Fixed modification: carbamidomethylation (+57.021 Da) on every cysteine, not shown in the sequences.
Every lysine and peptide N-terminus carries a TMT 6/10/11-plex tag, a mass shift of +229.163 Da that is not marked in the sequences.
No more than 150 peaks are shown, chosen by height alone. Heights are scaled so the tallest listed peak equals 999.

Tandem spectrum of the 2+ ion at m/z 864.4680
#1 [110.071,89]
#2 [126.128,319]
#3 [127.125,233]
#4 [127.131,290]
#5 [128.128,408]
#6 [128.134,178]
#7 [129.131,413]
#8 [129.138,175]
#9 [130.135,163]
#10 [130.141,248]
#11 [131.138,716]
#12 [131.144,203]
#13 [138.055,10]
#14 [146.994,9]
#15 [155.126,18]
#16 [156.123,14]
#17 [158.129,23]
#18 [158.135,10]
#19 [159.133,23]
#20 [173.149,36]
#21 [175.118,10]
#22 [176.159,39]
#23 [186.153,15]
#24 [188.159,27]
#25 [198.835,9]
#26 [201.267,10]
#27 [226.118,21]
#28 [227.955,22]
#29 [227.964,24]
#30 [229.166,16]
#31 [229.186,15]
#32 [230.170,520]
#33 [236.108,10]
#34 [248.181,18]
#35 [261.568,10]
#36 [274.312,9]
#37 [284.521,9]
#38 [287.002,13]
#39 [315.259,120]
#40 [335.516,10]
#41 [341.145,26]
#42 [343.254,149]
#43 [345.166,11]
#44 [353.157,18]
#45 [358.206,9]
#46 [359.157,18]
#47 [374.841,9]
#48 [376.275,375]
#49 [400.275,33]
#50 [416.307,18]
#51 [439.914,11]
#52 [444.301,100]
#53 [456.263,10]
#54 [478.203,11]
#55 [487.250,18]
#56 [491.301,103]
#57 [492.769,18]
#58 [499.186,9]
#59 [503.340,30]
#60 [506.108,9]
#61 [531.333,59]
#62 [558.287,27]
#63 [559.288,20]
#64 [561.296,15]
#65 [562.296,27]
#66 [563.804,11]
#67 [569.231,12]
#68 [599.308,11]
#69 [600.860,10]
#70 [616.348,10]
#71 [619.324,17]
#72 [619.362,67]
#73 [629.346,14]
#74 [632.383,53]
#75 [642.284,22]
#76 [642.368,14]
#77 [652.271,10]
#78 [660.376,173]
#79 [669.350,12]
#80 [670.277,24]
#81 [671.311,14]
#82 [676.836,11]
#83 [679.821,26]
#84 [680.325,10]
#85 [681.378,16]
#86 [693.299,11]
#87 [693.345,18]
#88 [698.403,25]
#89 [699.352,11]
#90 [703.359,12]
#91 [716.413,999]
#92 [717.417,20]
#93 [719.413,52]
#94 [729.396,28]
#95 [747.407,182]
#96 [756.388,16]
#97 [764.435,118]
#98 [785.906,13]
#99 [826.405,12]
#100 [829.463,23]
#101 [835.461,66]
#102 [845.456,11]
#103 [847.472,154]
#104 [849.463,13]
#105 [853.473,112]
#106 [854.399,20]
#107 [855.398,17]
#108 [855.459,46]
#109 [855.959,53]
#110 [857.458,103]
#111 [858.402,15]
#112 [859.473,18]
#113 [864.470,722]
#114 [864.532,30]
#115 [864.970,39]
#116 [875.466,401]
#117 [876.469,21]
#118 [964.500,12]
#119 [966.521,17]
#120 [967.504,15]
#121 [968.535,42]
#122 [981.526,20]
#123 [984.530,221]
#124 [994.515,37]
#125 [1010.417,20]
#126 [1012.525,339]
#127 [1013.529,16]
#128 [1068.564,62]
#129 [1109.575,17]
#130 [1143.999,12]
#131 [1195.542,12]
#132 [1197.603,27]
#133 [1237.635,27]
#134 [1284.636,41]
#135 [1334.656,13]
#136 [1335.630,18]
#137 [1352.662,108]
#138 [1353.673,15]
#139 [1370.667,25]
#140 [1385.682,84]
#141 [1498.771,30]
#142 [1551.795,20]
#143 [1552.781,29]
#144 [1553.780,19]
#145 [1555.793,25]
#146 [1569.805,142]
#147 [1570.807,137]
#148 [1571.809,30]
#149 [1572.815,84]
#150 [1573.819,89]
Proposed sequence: LTSESQHPQDK
Estimated probability: 99%
Alternative assignments: nothing close
Modifications: only the fixed ones | Chemical formula: C68[13C]8H124N18[15N]2O25 | Error: -2.4 ppm | Cleavages seen: 10 of 10 | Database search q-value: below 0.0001 | Protein match: Apolipophorins (apolpp, Q9V496) | Species: Drosophila melanogaster | Observed mass: 1726.921 Da | Order taken from the database: none
Peak labels: 110.07 immonium H, 126.13 tag reporter, 127.13 tag reporter, 127.13 tag reporter, 128.13 tag reporter, 128.13 tag reporter, 129.13 tag reporter, 129.14 tag reporter, 130.14 tag reporter, 130.14 tag reporter, 131.14 tag reporter, 131.14 tag reporter, 226.12 internal-PQ, 230.17 tag ion, 315.26 a1, 341.15 internal-PQD, 343.25 b1, 353.16 internal-SQH, 376.28 y1, 416.31 a2, 444.30 b2, 478.20 internal-HPQD, 491.30 y2, 503.34 a3, 531.33 b3, 599.31 y8^2, 619.32 b9^2, 619.36 y3, 632.38 a4, 642.37 b4-H2O, 660.38 b4, 676.84 b10^2, 693.35 y10^2, 698.40 y4-H2O, 716.41 y4, 717.42 y4 iso1, 719.41 a5, 729.40 b5-H2O, 747.41 b5, 835.46 y5-H2O, 847.47 a6, 853.47 y5, 855.46 prec-H2O^2, 855.96 prec-NH3^2, 857.46 b6-H2O, 864.47 prec^2, 864.97 prec^2 iso1, 875.47 b6, 876.47 b6 iso1, 964.50 y6-NH3, 981.53 y6, 984.53 a7, 994.52 b7-H2O, 1012.53 b7, 1013.53 b7 iso1, 1068.56 y7, 1109.58 b8, 1197.60 y8, 1237.64 b9, 1284.64 y9, 1334.66 b10-H2O, 1335.63 b10-NH3, 1352.66 b10, 1353.67 b10 iso1, 1385.68 y10

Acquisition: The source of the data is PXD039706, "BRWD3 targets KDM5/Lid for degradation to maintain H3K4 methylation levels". The material is from Drosophila melanogaster. Recorded for this sample: material: embryos; time: 18-24 h after egg laying; extract: anti-HA immunoprecipitation; mixed conditions: BRWD3-HA IP and Oregon-R control IP, 3 replicates each. Digestion: trypsin. Mass spectrometer Orbitrap Fusion, fragmentation HCD.